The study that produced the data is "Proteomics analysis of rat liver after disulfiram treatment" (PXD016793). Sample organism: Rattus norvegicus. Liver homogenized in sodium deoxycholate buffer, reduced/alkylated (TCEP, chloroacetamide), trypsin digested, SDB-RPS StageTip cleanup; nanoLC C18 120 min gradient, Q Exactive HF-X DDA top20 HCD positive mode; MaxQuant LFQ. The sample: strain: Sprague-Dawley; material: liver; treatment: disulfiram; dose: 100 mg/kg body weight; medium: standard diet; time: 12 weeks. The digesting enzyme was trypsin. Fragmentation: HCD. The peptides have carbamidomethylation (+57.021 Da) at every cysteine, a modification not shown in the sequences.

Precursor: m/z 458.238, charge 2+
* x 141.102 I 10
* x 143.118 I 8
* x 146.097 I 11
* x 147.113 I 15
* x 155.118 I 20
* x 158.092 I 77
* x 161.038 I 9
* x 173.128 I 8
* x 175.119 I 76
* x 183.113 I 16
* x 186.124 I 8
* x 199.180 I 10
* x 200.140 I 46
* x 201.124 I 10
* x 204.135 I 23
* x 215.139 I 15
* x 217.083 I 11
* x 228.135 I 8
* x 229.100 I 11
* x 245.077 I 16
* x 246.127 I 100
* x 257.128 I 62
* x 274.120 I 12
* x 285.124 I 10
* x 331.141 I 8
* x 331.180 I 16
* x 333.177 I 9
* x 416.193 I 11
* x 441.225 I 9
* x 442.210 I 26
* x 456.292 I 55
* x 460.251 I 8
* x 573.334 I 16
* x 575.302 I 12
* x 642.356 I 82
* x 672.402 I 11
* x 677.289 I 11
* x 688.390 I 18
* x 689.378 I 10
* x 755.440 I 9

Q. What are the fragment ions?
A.
y1-NH3 158.09
y1 175.12
a2 246.13
b2 274.12
b3 331.14
y4 456.29
y6 642.36
y7 755.44

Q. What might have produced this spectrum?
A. CLGEPLAR
Estimated confidence: secure

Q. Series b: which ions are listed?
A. b2 and b3.

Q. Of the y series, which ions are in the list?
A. y1, y4, y6 and y7.

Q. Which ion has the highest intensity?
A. The peak at m/z 246.127 is a2: the first 2 residues (CL), charge 1+, minus CO.

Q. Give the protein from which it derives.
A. Steroid 21-hydroxylase (Cyp21, Q64562), residues 423 to 430; the same sequence is also encoded elsewhere (other genes: 11).